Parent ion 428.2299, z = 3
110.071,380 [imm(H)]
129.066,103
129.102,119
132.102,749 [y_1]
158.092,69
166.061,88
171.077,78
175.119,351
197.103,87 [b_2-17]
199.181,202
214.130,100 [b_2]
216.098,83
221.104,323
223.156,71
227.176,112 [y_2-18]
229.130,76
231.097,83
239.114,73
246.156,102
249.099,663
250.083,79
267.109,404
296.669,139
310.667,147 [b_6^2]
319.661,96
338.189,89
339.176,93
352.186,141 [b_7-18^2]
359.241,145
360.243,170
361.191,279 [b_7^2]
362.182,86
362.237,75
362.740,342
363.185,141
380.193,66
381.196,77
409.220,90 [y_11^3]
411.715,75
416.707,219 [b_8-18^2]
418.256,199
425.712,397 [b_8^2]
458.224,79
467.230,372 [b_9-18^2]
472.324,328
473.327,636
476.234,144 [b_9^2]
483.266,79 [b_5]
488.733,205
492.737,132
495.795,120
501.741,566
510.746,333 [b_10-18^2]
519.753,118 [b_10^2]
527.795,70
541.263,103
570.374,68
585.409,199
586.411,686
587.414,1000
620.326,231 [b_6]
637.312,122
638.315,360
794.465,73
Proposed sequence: GRPATHTETSIL [0.99]
Modifications: none; Chemical formula: C54H91N17O19; Monoisotopic mass: 1281.6677 Da; Mass error: +0.1 ppm; Explained intensity: 30%; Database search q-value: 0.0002

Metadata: Proteins were proteolysed with trypsin. Recorded with HCD fragmentation (instrument: Orbitrap Exploris 480).